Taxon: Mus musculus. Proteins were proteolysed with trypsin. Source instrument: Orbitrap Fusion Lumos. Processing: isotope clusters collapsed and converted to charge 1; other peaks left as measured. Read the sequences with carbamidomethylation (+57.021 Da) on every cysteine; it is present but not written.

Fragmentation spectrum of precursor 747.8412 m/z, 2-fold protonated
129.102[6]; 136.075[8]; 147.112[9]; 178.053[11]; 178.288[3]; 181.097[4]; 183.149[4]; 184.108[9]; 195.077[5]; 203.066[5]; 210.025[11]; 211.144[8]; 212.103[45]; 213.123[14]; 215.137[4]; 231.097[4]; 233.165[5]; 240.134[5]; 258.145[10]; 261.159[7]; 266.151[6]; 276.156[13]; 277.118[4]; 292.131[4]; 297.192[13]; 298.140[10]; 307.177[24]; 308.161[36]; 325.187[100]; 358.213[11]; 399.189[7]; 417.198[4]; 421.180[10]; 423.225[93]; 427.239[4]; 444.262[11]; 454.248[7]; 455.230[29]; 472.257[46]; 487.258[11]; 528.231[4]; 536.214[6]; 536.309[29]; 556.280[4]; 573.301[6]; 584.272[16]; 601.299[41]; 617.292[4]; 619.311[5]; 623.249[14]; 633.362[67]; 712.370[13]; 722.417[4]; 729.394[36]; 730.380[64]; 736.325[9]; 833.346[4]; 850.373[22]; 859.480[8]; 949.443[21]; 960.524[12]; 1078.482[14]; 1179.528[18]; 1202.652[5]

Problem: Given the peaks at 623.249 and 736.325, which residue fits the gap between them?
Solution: The gap amounts to 113.076; the matching residue is leucine or isoleucine (L/I) at residue mass 113.084.

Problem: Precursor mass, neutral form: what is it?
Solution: 1493.668 Da, the result of (m/z minus 1.00728) times 2.

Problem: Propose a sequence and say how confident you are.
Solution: DSLTEVNLSDCNK, 0.99

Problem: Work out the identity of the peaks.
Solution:
y1-H2O	129.10
y1	147.11
b2	203.07
y2	261.16
b3-H2O	298.14
b4-H2O	399.19
b4	417.20
y3	421.18
b5-H2O	528.23
y4	536.21
y5	623.25
y6	736.33
y7-NH3	833.35
y7	850.37
y8	949.44
y9	1078.48
y10	1179.53